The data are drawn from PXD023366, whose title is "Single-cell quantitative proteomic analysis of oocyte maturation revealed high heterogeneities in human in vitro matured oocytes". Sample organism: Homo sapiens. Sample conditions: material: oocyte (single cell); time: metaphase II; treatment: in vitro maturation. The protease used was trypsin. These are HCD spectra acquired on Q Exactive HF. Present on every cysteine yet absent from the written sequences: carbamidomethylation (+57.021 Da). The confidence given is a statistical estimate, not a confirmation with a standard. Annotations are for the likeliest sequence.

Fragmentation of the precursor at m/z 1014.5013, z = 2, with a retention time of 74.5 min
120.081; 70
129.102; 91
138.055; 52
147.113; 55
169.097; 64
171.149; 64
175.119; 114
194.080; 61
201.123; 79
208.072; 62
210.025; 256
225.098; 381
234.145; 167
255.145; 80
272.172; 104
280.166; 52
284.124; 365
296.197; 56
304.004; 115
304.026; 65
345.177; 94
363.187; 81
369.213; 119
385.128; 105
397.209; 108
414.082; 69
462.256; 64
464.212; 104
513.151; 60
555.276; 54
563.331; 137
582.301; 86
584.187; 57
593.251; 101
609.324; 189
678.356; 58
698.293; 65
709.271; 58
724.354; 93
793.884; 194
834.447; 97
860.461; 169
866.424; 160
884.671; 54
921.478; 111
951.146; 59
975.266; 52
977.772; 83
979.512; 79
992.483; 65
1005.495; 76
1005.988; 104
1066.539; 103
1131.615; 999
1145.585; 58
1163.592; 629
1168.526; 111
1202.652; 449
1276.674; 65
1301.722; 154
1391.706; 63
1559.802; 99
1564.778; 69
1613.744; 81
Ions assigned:
175.119 → y(1)
272.172 → y(2)
860.461 → y(8)
1564.778 → y(13)
464.212 → b(5)
593.251 → b(6)
1168.526 → b(10)
255.145 → y(2)-NH3
171.149 → a(2)
1005.495 → precursor-H2O(2+)
1005.988 → precursor-NH3(2+)
120.081 → immonium F
Plausible peptides:
1. VVAGDEWLFEGPGTYIPR with a sodium ion in place of a proton (+21.982 Da); the site is not settled 40%
Measured neutral mass: 2026.988 Da